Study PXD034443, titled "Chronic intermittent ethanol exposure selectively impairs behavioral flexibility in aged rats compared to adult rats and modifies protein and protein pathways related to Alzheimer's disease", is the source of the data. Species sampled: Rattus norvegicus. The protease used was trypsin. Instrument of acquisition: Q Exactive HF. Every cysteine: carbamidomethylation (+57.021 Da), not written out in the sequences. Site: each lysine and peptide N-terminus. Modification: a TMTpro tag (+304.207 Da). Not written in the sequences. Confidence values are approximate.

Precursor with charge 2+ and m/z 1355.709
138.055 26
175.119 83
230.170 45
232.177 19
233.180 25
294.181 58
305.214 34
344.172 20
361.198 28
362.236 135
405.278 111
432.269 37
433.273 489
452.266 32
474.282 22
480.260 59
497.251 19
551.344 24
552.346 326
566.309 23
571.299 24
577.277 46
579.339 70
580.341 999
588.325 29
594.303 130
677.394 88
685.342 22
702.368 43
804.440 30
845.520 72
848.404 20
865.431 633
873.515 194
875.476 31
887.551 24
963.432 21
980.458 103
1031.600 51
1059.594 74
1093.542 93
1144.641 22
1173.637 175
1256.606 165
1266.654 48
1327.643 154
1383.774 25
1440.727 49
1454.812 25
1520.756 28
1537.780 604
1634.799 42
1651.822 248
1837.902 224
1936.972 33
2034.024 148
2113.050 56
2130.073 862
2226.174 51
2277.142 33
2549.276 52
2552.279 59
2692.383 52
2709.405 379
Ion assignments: 175.119 = y1, 294.181 = int. PPV, 305.214 = cleaved tag, 344.172 = y2-NH3, 361.198 = y2, 362.236 = b1, 405.278 = a2, 433.273 = b2, 474.282 = y3, 480.260 = int. PPVW, 497.251 = int. PVWN, 552.346 = a3, 571.299 = y4-NH3, 580.341 = b3, 588.325 = y4, 594.303 = int. PPVWN, 677.394 = b4, 685.342 = y5-NH3, 702.368 = y5, 845.520 = a6, 848.404 = y6-NH3, 865.431 = y6, 873.515 = b6, 963.432 = y7-NH3, 980.458 = y7, 1031.600 = a7, 1059.594 = b7, 1093.542 = y8, 1173.637 = b8, 1256.606 = y9, 1327.643 = y10, 1383.774 = b10, 1440.727 = y11, 1454.812 = b11, 1520.756 = y12-NH3, 1537.780 = y12, 1634.799 = y13-NH3, 1651.822 = y13, 1837.902 = y14, 1936.972 = y15, 2034.024 = y16, 2113.050 = y17-H2O
Rank 1: GAFPPVWNPLAYLDYNNLWR (secure)
Formula: C125[13C]7H185N29[15N]2O31; Monoisotopic mass: 2709.4028 Da; Intensity explained: 75%; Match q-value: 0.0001; Protein: Amine oxidase [flavin-containing] A (Maoa, P21396); Protein positions: 110-129; Taxon: Rattus norvegicus; Observed mass: 2709.403 Da